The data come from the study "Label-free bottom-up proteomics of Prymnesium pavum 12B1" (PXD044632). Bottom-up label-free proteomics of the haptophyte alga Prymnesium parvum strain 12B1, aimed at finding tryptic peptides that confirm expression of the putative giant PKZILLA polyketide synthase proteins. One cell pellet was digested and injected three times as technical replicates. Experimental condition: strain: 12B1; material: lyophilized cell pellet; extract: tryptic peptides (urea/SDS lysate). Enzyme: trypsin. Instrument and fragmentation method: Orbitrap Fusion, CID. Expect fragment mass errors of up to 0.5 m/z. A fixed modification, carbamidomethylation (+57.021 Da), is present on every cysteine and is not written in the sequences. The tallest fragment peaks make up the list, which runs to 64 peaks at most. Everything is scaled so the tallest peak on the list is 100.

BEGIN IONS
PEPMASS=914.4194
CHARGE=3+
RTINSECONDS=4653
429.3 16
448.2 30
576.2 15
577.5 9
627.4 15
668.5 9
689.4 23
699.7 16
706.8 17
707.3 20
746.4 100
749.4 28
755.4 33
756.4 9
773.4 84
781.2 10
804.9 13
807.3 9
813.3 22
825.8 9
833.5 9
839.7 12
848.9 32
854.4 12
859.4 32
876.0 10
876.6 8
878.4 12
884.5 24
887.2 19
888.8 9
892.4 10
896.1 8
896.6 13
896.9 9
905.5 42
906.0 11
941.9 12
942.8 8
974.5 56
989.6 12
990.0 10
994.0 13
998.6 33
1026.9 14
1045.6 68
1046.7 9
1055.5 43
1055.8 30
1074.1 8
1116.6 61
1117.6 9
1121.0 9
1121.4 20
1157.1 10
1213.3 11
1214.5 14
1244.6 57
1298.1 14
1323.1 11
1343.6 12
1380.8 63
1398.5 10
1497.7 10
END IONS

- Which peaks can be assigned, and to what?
  746.4 is y8; 1045.6 is y11; 1116.6 is y12; 1244.6 is y13; 974.5 is y10; 755.4 is b6; 998.6 is b18 2+; 859.4 is y9; 848.9 is b15 2+; 749.4 is b13 2+; 884.5 is b16 2+; 689.4 is y7; 813.3 is b14 2+; 429.3 is y5; 699.7 is b12 2+; 576.2 is y6; 1298.1 is b25 2+; 1026.9 is b19 2+; 994.0 is y20 2+; 1343.6 is y14; 941.9 is b17 2+; 989.6 is b18-H2O 2+; 1157.1 is b21 2+; 1497.7 is b13; 1398.5 is b12; 756.4 is b6 isotope; 1117.6 is y12 isotope; 888.8 is y18 2+; 1046.7 is y11 isotope; 1074.1 is y21 2+

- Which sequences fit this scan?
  {"IHWTGCPNSCGQVQAADIGLM[Oxidation]GGPAK": "99%"}

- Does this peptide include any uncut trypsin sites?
  No, none.